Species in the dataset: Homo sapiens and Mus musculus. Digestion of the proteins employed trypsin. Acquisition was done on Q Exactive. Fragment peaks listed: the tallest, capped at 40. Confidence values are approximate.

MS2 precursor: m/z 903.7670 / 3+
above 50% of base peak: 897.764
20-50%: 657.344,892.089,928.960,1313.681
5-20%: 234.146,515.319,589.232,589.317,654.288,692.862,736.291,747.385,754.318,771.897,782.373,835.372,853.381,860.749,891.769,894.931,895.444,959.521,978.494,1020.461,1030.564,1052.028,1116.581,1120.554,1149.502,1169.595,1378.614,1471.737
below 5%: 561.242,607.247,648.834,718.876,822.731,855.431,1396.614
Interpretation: EPENHFVGGAEASAPGEAGRPLNSTSK (prob. 90%)
Modifications: none | Chemical formula: C114H177N35O42 | Theoretical neutral mass: 2708.2790 Da | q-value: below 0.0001 | Protein match: SH3 and multiple ankyrin repeat domains protein 2 (SHANK2, Q9UPX8) | Residues: 1152-1178 | Organism: Homo sapiens | Precursor neutral mass: 2708.279 Da | Order taken from the database: P2-N4, G8-E11, A12-S13, P15-E17, G19-T25, S26-K27
Peak labels: 234.146: y2 +SK, 959.521: y9, 1030.564: y10 +A, 1313.681: y13 +PGE, 657.344: y13^2, 692.862: y14^2 +A, 771.897: y16^2 +AS, 928.960: y20^2, 978.494: y21^2 +V, 1052.028: y22^2 +F, 1120.554: y23^2 +H, 860.749: y26^3 +PEN, 607.247: b5, 754.318: b6 +F, 853.381: b7 +V, 1396.614: b14, 648.834: y13-NH3^2, 589.232: b5-H2O, 835.372: b7-H2O, 1020.461: b10-H2O, 1149.502: b11-H2O, 654.288: b13-H2O^2, 1378.614: b14-H2O, 897.764: prec-H2O^3